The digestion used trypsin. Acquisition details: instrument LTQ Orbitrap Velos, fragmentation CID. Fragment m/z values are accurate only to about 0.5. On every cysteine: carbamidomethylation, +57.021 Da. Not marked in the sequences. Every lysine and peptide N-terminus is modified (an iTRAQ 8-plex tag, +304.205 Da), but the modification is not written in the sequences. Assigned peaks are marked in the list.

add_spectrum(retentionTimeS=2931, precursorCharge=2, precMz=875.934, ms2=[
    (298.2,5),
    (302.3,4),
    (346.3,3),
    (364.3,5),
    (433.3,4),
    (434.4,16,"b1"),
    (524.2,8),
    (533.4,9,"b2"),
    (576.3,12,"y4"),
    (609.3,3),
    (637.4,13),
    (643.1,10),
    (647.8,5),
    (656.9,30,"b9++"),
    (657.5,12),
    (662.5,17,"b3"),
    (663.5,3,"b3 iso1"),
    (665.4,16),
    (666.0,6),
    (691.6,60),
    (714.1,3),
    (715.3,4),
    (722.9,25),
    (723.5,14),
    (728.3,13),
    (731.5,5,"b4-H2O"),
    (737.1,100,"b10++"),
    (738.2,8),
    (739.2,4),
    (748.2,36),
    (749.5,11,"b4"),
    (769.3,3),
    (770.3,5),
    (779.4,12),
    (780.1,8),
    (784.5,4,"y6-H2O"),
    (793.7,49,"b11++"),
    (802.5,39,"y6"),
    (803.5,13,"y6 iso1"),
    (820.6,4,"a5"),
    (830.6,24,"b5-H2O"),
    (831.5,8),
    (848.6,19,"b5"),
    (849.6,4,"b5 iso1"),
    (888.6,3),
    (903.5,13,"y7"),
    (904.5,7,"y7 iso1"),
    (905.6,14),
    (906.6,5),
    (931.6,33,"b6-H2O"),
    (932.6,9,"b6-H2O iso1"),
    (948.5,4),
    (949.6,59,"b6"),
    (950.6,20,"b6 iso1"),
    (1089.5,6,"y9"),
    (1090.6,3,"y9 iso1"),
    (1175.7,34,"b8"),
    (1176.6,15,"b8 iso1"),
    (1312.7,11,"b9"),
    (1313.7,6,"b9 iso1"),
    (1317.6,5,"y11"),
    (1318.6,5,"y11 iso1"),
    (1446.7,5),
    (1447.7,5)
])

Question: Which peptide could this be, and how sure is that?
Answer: EVESVTPEHCIF
Estimated confidence: very high, 99%
Runners-up: none close

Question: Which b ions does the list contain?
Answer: b1, b2, b3, b4, b5, b6, b8, b9, b10 and b11.

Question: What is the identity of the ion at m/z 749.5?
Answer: The identity of the m/z 749.5 peak is b4: the first 4 residues (EVES), charge 1+.

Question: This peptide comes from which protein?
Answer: Trifunctional enzyme subunit alpha, mitochondrial (Hadha, Q64428, Rattus norvegicus), residues 461 to 472.